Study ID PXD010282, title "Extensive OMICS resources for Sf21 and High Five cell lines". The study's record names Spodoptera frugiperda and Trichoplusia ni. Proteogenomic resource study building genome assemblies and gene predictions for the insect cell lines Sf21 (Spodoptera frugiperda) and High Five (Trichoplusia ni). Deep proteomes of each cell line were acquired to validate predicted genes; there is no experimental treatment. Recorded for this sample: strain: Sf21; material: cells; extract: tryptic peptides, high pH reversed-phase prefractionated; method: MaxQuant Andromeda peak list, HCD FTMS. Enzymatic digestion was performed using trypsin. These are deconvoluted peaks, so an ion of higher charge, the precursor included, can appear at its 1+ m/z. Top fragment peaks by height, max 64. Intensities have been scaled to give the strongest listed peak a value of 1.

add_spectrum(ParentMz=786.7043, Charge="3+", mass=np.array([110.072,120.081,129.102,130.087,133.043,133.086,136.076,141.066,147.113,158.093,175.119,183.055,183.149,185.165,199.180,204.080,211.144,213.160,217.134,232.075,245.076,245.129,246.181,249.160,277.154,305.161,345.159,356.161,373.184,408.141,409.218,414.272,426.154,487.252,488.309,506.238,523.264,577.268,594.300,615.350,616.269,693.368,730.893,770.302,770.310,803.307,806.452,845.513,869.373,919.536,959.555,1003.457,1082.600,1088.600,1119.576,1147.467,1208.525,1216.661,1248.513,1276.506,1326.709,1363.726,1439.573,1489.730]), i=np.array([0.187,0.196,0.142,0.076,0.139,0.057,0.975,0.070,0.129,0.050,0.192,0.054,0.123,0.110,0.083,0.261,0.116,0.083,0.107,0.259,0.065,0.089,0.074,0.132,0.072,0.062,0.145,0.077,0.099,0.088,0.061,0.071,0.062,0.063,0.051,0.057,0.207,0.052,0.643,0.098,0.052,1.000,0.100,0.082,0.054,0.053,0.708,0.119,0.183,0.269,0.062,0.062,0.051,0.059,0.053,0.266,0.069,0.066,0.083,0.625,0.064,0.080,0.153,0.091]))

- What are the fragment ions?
  * 175.12 = y1
* 409.22 = y3
* 523.26 = y4
* 594.30 = y5
* 693.37 = y6
* 806.45 = y7
* 919.54 = y8
* 1082.60 = y9
* 1489.73 = y12
* 232.08 = b2
* 345.16 = b3
* 770.31 = b6
* 869.37 = b7
* 1147.47 = b9
* 1276.51 = b10
* 1439.57 = b11
* 158.09 = y1-17
* 305.16 = y2-17
* 506.24 = y4-17
* 577.27 = y5-17
* 133.04 = a1
* 204.08 = a2
* 1248.51 = a10
* 185.17 = internal IV-28
* 213.16 = internal IV
* 245.08 = internal DE
* 249.16 = internal YL-28
* 277.15 = internal YL
* 408.14 = internal YDE
* 426.15 = internal C[+57.0215]QH
* 110.07 = Imm-H
* 120.08 = Imm-F
* 136.08 = Imm-Y

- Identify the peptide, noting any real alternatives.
  C[+57.0215]AIC[+57.0215]QHVYDEYLIVANSFR, 99%

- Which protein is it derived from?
  SFRICE_005734 (SFRICE_005734, A0A2H1VD56, Spodoptera frugiperda), residues 77 to 95 (shared; other genes: 2).